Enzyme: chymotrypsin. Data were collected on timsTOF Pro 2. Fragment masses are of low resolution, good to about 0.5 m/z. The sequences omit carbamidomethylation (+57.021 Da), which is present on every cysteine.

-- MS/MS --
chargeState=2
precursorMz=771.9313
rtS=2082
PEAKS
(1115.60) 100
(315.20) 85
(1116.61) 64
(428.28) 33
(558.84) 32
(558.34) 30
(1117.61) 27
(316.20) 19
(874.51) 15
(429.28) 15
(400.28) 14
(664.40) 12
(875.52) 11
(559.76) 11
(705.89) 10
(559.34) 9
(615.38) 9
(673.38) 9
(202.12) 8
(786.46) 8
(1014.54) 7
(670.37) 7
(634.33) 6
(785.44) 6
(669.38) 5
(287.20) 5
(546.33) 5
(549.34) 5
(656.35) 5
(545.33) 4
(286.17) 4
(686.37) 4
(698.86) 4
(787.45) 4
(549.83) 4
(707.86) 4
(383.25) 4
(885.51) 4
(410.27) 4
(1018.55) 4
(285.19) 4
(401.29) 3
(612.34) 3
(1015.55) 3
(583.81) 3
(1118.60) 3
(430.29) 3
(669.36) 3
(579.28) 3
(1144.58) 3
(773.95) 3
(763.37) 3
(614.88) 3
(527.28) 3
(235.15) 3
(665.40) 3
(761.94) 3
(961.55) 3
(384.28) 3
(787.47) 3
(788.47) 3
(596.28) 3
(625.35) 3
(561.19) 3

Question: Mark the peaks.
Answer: b2 = 202.12, a3 = 287.20, b3 = 315.20, a4 = 400.28, b4-H2O = 410.27, b4 = 428.28, y5 = 430.29, y12 2+ = 558.34, y13 2+ = 614.88, y7 = 664.40, y7 M+1 = 665.40, b7 = 669.38, y9 = 874.51, y10 = 961.55, y11 = 1018.55, y12 = 1115.60, y12 M+1 = 1116.61

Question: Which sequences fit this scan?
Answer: SNLIPGSPLPHVGAAL
Conf.: 0.99
Other contenders: none